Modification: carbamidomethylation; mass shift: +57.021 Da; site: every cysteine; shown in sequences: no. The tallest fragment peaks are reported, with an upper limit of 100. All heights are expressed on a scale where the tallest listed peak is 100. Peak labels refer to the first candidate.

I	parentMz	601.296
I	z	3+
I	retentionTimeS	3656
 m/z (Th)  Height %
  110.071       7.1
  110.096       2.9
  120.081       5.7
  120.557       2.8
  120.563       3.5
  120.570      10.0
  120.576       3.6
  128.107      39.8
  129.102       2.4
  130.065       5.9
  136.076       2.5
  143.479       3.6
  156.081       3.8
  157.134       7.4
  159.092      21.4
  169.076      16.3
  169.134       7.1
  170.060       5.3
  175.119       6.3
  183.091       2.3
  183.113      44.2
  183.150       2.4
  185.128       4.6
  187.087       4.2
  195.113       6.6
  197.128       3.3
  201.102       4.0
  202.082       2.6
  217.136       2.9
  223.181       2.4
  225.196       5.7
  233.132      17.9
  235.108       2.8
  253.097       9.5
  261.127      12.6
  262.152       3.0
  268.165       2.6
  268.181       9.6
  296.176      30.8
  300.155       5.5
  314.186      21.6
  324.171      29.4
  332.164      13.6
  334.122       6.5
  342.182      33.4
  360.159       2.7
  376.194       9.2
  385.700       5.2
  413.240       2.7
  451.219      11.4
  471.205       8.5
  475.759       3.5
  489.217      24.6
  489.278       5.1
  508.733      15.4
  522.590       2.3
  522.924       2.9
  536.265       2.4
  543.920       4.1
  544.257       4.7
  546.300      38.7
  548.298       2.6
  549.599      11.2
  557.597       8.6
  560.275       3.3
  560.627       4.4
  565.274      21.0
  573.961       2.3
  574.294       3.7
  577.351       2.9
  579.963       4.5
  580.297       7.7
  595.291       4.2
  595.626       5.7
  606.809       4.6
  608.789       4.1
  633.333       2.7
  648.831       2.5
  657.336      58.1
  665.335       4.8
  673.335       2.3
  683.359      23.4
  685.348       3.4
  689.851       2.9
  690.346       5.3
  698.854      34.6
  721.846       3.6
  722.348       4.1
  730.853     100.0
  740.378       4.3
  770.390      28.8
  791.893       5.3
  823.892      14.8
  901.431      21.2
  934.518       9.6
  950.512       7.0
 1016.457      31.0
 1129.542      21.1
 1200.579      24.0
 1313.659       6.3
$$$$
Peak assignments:
110.071,H immonium
128.107,a1
157.134,int IA-CO
159.092,W immonium
175.119,y1
185.128,int IA
202.082,int NS
233.132,int M[Oxidation]I-CO
261.127,int M[Oxidation]I
262.152,y2
300.155,int ALD
314.186,a2
324.171,b2-H2O
332.164,int M[Oxidation]IA
334.122,int WM[Oxidation]
342.182,b2
360.159,int LDM
376.194,y3
385.700,y7++
413.240,int IALD
451.219,y8++
471.205,b3-H2O
489.217,b3
489.278,y4
508.733,y9++
546.300,y5
549.599,y14+++
565.274,y10++
579.963,parent-CH4SO+++
580.297,parent-CH4SO+++ 13C
595.291,parent-H2O+++
595.626,parent-NH3+++
657.336,y12++
673.335,b5
683.359,y6
698.854,y13-CH4SO++
721.846,y13-H2O++
722.348,y13-H2O++ 13C
730.853,y13++
770.390,y7
791.893,y14-CH4SO++
823.892,y14++
901.431,y8
1016.457,y9
1129.542,y10
1200.579,y11
1313.659,y12
Proposed peptide: [Acetyl]-LWM[Oxidation]IALDMSHGINSR
Confidence in the match: 0.70
Not ruled out: none found
Neutral mass: 1800.866 Da

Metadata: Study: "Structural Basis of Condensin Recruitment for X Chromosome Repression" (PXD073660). The specimen is from Caenorhabditis elegans. Peptides were generated by digestion with trypsin. Spectra were acquired on Orbitrap Ascend.